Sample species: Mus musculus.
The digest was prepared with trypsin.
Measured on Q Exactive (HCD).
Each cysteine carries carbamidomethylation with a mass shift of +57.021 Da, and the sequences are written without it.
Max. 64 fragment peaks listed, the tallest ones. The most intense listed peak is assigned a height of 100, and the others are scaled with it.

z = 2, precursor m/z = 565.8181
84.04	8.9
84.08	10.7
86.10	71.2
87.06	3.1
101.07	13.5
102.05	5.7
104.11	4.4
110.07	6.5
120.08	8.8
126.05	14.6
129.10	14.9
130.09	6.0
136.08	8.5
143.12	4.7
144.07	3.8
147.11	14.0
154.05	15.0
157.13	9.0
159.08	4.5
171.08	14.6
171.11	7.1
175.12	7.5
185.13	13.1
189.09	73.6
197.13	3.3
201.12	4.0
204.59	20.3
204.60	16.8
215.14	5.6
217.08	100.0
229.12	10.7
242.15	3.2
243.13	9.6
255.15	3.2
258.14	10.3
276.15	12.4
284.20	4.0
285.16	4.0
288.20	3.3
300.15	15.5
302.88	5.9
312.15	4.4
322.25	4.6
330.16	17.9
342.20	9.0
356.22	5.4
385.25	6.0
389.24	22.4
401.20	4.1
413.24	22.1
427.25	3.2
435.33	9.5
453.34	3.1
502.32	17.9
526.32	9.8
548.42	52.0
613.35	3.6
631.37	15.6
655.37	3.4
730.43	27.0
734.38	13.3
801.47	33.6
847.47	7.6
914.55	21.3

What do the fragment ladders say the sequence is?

With m/z 565.8181 and charge 2+, the precursor has a neutral mass of 1129.622 Da.

y ladder as read from the C-terminus, with water plus a proton (19.018) as the base:
y1 147.11: +128.09 = K
y2 276.15: +129.04 = E
y3 389.24: +113.09 = L/I
y4 502.32: +113.08 = L/I
y5 631.37: +129.05 = E
y6 730.43: +99.06 = V
y7 801.47: +71.04 = A
y8 914.55: +113.08 = L/I
Delta mass, final y ion to intact peptide (MH+): 216.08 = a gap that could be D + T, or E + S

b series, N-terminal end first, starting from the mass of a proton (1.007):
b2 217.08: +216.07 = a gap that could be D + T, or E + S
b3 330.16: +113.08 = L/I
b4 401.20: +71.04 = A

Sequence with mass gaps: (216.07 Da)LAVELLEK. I and L are not distinguished.

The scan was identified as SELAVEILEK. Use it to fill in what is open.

- SE: calculated 216.075, observed 216.07
Total: 1129.623 Da calculated, 1129.622 Da from the precursor.

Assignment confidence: near certain, 99%
Fragment assignments: 147.11 y1 | 276.15 y2 | 389.24 y3 | 502.32 y4 | 631.37 y5 | 730.43 y6 | 801.47 y7 | 914.55 y8 | 217.08 b2 | 330.16 b3 | 401.20 b4 | 129.10 y1-18 | 130.09 y1-17 | 258.14 y2-18 | 613.35 y5-18 | 312.15 b3-18 | 189.09 a2 | 143.12 internal-AV-28 | 157.13 internal-LA-28 | 171.11 internal-AV | 185.13 internal-LA | 201.12 internal-VE-28 | 215.14 internal-EL-28 | 229.12 internal-VE | 243.13 internal-EL | 284.20 internal-LAV | 300.15 internal-AVE | 342.20 internal-VEI | 356.22 internal-EIL | 413.24 internal-ELAV | 84.04 immonium E-18 | 84.08 immonium K-17 | 86.10 immonium L/I | 102.05 immonium E